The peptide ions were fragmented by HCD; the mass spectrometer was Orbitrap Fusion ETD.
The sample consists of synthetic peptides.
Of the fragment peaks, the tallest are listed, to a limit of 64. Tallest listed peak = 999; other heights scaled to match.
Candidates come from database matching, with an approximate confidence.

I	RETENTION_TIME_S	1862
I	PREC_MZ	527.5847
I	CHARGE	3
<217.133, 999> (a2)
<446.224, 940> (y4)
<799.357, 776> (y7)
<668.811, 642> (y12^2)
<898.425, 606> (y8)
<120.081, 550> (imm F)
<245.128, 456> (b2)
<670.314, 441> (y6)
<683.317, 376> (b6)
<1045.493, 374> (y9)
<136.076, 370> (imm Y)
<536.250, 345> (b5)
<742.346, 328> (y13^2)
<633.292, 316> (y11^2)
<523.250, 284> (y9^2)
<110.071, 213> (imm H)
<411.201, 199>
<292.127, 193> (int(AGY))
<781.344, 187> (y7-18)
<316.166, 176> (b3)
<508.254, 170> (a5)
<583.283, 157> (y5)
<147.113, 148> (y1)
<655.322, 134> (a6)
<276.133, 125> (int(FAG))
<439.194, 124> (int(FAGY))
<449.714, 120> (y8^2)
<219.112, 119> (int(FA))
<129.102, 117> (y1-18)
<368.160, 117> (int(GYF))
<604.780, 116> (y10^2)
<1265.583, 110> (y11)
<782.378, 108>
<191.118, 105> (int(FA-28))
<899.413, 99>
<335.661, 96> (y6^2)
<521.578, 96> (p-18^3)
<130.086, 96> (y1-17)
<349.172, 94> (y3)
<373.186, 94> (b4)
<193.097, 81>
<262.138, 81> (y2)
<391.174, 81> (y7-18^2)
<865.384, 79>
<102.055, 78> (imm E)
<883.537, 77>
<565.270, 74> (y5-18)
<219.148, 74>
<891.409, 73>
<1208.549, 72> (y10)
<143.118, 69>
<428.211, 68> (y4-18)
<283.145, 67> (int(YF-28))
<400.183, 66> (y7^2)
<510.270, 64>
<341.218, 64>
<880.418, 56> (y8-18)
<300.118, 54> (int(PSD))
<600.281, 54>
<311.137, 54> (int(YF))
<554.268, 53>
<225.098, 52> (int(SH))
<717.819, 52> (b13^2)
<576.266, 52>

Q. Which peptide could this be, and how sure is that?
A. PFAGYFVESHPSDK
Est. probability: 0.99

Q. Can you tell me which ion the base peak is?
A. The peak at m/z 217.133 is assigned to a2, which represents the first 2 residues (PF), charge 1+, minus CO.